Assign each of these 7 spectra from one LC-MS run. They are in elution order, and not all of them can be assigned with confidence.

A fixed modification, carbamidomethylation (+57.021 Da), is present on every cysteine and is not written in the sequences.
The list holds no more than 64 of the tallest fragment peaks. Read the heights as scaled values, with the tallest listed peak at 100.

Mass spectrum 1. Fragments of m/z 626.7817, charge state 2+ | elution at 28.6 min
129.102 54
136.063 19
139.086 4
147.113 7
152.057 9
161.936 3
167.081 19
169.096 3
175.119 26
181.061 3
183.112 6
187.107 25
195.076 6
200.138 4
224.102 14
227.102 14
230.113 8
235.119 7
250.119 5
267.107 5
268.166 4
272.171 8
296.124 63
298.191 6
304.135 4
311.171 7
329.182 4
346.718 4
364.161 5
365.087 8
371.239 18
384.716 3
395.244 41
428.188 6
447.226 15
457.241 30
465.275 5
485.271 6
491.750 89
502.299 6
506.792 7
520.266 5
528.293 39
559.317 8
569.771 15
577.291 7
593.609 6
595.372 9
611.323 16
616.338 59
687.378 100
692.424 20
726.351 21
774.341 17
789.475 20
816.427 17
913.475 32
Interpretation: ATS(ph)PEAGGGGGALK, probability 0.95
Modifications: phosphorylation on S3 | Formula: C48H82N15O22P | Calculated monoisotopic mass: 1251.5496 Da | Precursor error: -0.6 ppm | Bond coverage: 7 of 13 | Observed mass: 1251.549 Da
Marked peaks: 129.102 is y1-H2O+; 147.113 is y1+; 457.241 is y11++; 485.271 is y6-NH3+; 491.750 is y12-H3PO4++; 502.299 is y6+; 559.317 is y7+; 616.338 is y8+; 687.378 is y9+; 816.427 is y10+; 913.475 is y11+

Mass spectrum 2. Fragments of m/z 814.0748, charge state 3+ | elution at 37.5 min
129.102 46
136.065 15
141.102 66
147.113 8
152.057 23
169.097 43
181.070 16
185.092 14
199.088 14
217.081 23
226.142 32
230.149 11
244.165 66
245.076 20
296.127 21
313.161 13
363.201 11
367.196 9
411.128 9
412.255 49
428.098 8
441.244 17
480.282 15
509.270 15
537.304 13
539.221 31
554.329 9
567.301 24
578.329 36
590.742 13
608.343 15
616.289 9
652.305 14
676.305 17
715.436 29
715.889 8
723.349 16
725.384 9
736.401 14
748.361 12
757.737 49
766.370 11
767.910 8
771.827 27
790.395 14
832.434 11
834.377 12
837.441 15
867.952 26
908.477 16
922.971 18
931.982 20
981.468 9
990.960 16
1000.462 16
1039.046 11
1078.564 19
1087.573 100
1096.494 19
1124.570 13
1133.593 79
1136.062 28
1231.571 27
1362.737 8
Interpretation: APPTLQAETATKPQATSAPS(ph)PAPK, probability 0.99
Modifications: phosphorylation on S20 | Formula: C103H171N28O38P | Calculated monoisotopic mass: 2439.2047 Da | Precursor error: -0.9 ppm | Bond coverage: 11 of 23 | Observed mass: 2439.203 Da
Marked peaks: 129.102 is y1-H2O+; 141.102 is a2+; 147.113 is y1+; 169.097 is b2+; 230.149 is internal TK; 244.165 is y2+; 367.196 is b4+; 412.255 is y4+; 480.282 is b5+; 537.304 is internal PPTLQ; 567.301 is y12-H3PO4++; 578.329 is y6-H3PO4+; 608.343 is b6+; 616.289 is y12++; 676.305 is y6+; 736.401 is y8-H3PO4+; 767.910 is y16-H3PO4++; 790.395 is y23+++; 832.434 is y17-H3PO4++; 834.377 is y8+; 837.441 is y9-H3PO4+; 867.952 is y18-H3PO4++; 908.477 is y10-H3PO4+; 922.971 is b19-NH3++; 931.982 is y19-H3PO4++; 1039.046 is y21-H3PO4++; 1087.573 is y22-H3PO4++; 1133.593 is y12-H3PO4+; 1231.571 is y12+; 1362.737 is y14-H3PO4+

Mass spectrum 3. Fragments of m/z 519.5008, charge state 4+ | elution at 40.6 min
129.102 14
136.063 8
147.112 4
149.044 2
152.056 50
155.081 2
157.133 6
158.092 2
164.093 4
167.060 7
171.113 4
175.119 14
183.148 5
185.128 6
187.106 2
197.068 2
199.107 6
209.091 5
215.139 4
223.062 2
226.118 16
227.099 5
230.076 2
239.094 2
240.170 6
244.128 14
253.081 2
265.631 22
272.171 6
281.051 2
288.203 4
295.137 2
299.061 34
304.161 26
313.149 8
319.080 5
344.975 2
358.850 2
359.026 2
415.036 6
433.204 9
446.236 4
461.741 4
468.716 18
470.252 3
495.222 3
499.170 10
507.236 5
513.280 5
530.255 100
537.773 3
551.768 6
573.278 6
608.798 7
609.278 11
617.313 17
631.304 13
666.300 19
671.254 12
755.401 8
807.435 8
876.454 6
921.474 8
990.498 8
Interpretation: DKS(ph)PVREPIDNLTPEER, probability 0.99
Modifications: phosphorylation on S3 | Formula: C84H140N25O34P | Calculated monoisotopic mass: 2073.9732 Da | Precursor error: +0.4 ppm | Bond coverage: 10 of 16 | Observed mass: 2073.974 Da
Marked peaks: 158.092 is y1-NH3+; 171.113 is internal TP-CO; 175.119 is y1+; 199.107 is internal TP; 215.139 is internal LT; 226.118 is b2-H2O+; 227.099 is b2-NH3+; 230.076 is internal DN; 244.128 is b2+; 265.631 is y4++; 304.161 is y2+; 313.149 is b3-H3PO4+; 433.204 is y3+; 446.236 is b8-H3PO4++; 495.222 is b8++; 530.255 is y4+; 551.768 is b9++; 609.278 is b10++; 617.313 is b11-H3PO4++; 631.304 is y5+; 666.300 is b11++

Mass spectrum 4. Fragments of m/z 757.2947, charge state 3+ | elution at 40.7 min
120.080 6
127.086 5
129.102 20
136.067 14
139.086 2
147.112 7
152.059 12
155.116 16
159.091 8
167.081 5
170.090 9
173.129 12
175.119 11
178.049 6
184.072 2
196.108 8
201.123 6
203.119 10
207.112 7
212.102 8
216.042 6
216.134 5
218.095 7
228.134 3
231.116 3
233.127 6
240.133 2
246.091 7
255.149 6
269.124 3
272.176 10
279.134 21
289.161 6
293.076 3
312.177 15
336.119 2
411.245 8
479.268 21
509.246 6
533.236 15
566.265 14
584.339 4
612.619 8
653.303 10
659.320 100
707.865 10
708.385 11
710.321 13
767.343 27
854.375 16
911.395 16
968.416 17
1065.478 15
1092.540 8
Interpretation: NMGGPY(ph)GGGNYGPGGSGGSGGYGGR, probability 0.60; alternatively NMGGPYGGGNY(ph)GPGGSGGSGGYGGR, probability 0.35
Observed mass: 2268.862 Da
Marked peaks for the first candidate: 175.119 is y1+; 212.102 is internal GGP; 216.042 is immonium Y(ph); 218.095 is a2+; 246.091 is b2+; 269.124 is internal GPGG; 289.161 is y3+; 509.246 is y5+; 533.236 is y13++; 566.265 is y6+; 653.303 is y7+; 710.321 is y8+; 767.343 is y9+; 854.375 is y10+; 911.395 is y11+; 968.416 is y12+; 1065.478 is y13+

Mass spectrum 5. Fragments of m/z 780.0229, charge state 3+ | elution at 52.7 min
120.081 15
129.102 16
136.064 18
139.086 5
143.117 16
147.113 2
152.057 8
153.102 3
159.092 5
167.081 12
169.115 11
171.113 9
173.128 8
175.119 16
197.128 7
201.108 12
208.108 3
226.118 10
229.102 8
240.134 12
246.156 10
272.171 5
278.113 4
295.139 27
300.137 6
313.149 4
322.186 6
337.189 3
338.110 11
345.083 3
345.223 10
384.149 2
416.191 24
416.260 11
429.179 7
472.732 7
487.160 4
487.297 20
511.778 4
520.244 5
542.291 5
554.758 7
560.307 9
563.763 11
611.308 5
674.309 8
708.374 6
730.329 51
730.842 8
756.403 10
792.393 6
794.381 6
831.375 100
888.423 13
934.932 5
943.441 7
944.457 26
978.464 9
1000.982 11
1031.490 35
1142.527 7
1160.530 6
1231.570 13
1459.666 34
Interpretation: AVS(ph)PQSTKPMAESITY(ph)AAVAR, probability 0.99
Modifications: phosphorylation on S3 and phosphorylation on Y16 | Formula: C94H158N26O37P2S | Calculated monoisotopic mass: 2337.0477 Da | Precursor error: -0.4 ppm | Bond coverage: 16 of 20 | Observed mass: 2337.047 Da
Marked peaks: 143.117 is a2+; 153.102 is b2-H2O+; 171.113 is b2+; 175.119 is y1+; 226.118 is internal PQ; 229.102 is internal PM; 240.134 is b3-H3PO4+; 246.156 is y2+; 295.139 is internal PQS-H2O; 300.137 is internal PMA; 313.149 is internal PQS; 337.189 is b4-H3PO4+; 338.110 is b3+; 345.083 is internal TY(ph); 345.223 is y3+; 416.191 is y7++; 416.260 is y4+; 429.179 is internal PMAE; 472.732 is y8++; 487.160 is internal TY(ph)AA; 487.297 is y5+; 542.291 is internal PQSTK; 730.329 is y6+; 794.381 is y14++; 831.375 is y7+; 888.423 is y16++; 943.441 is y17-H2O++; 944.457 is y8+; 1000.982 is y18++; 1031.490 is y9+; 1142.527 is y10-H2O+; 1160.530 is y10+; 1231.570 is y11+; 1459.666 is y13+

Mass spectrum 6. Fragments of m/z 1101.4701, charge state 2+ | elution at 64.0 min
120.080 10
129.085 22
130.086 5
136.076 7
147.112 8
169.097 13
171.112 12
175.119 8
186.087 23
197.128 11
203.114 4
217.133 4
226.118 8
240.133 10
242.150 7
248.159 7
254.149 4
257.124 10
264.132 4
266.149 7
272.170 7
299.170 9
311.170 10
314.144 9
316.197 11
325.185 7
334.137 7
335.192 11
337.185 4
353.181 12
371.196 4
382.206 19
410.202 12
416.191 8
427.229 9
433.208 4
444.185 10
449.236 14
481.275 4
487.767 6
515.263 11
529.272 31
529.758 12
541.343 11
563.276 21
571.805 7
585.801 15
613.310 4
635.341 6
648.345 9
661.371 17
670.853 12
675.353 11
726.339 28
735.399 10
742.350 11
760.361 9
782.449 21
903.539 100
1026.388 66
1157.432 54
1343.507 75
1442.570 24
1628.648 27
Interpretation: LGAGQFGEVWMGY(ph)YNNSTK, probability 0.98
Modifications: phosphorylation on Y13 | Formula: C96H137N24O32PS | Calculated monoisotopic mass: 2200.9289 Da | Precursor error: -1.5 ppm | Bond coverage: 15 of 18 | Observed mass: 2200.926 Da
Marked peaks: 120.080 is immonium F; 130.086 is y1-NH3+; 136.076 is immonium Y; 147.112 is y1+; 171.112 is b2+; 186.087 is internal GQ; 242.150 is b3+; 248.159 is y2+; 257.124 is internal AGQ; 299.170 is b4+; 314.144 is internal GAGQ; 334.137 is internal FGE; 335.192 is y3+; 410.202 is b5-NH3+; 427.229 is b5+; 433.208 is internal FGEV; 449.236 is y4+; 563.276 is y5+; 613.310 is b7-H2O+; 726.339 is y6+; 742.350 is b8-H2O+; 760.361 is b8+; 1026.388 is y8+; 1157.432 is y9+; 1343.507 is y10+; 1442.570 is y11+; 1628.648 is y13+

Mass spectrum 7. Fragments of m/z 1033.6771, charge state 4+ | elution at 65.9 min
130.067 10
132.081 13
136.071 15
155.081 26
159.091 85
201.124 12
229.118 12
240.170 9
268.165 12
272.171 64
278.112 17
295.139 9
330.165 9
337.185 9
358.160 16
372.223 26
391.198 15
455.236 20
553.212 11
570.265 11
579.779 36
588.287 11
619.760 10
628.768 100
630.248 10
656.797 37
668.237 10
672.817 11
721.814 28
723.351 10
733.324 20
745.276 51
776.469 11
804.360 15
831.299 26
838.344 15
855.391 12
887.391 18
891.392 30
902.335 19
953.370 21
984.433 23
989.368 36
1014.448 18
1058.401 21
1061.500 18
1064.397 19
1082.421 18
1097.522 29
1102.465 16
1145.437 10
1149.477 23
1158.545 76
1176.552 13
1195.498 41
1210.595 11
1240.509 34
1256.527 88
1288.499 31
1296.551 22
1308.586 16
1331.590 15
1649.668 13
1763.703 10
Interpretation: DTFEHDPSESIDEFNKSS(ph)ATSGDIWPGLSAYDNS(ph)PR, probability 0.25; alternatively DTFEHDPSESIDEFNKSSATS(ph)GDIWPGLSAYDNS(ph)PR, probability 0.25; alternatively DTFEHDPSESIDEFNKS(ph)SATSGDIWPGLSAYDNS(ph)PR, probability 0.25; alternatively DTFEHDPSESIDEFNKSSAT(ph)SGDIWPGLSAYDNS(ph)PR, probability 0.15
Observed mass: 4130.679 Da
Marked peaks for the first candidate: 155.081 is internal PG; 159.091 is immonium W; 201.124 is internal SI; 229.118 is internal ID; 268.165 is internal PGL; 272.171 is y2+; 330.165 is internal ESI; 358.160 is internal IDE; 455.236 is y4-H3PO4+; 553.212 is y4+; 570.265 is y5-H3PO4+; 579.779 is y11-H3PO4++; 619.760 is y11-H2O++; 628.768 is y11++; 630.248 is b5+; 668.237 is y5+; 672.817 is y12-H3PO4++; 721.814 is y12++; 733.324 is y6-H3PO4+; 745.276 is b6+; 804.360 is y7-H3PO4+; 831.299 is y6+; 891.392 is y8-H3PO4+; 902.335 is y7+; 989.368 is y8+; 1058.401 is b9+; 1061.500 is y10-H3PO4+; 1064.397 is b18-H2O++; 1102.465 is y9+; 1145.437 is b10+; 1158.545 is y11-H3PO4+; 1240.509 is b11-H2O+; 1256.527 is y11+; 1296.551 is b24-H3PO4++; 1649.668 is b14+; 1763.703 is b15+

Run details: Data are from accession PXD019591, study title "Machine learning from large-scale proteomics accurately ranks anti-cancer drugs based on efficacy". Sampled organism(s): Homo sapiens. Recorded for this sample: material: cancer cell line. Digest: trypsin. Spectrometer: Q Exactive Plus.